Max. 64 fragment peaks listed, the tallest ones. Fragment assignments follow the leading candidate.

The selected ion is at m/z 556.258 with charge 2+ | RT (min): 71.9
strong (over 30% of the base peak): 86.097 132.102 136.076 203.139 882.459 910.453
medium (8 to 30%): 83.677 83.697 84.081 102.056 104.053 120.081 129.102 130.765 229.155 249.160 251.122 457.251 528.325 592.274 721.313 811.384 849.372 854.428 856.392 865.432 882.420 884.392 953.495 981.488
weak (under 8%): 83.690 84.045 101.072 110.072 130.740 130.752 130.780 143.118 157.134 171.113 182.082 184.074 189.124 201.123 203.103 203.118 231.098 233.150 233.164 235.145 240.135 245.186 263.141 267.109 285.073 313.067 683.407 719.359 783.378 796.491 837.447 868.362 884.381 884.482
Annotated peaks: y1 +L (132.102) | y2 +M (263.141) | b2 +HE (267.109) | b5 +PDI (592.274) | b6 +E (721.313) | b7 +Q (849.372) | Imm-E-H2O (84.045) | Imm-L/I (86.097) | Imm-Q (101.072) | Imm-E (102.056) | Imm-M (104.053) | Imm-H (110.072)
Hits:
#1 HEPDIEQML	very high
Modifications: none
Calculated mass: 1110.5016 Da
Matched intensity: 27%
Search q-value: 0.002
From protein: Stonin-1 (STON1, Q9Y6Q2)
Protein positions: 368-376
Protein's organism: Homo sapiens
Observed mass: 1110.501 Da
Residues whose order the peaks leave open: H1-E2, P3-I5

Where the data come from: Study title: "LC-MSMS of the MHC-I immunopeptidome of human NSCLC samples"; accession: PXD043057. Sample from Homo sapiens. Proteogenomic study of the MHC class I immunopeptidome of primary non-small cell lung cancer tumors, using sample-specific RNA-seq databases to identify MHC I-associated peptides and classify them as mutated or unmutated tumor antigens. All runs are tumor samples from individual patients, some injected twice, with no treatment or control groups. Frozen tumor tissue homogenized in CHAPS lysis buffer; MHC I complexes immunoprecipitated with W6/32 antibody beads, acid-eluted, peptides desalted on C18 stage tips; label-free nanoLC-MS/MS (C18, positive mode) on Q Exactive HF or Orbitrap Exploris 480. Proteolytic digestion was not part of the sample preparation.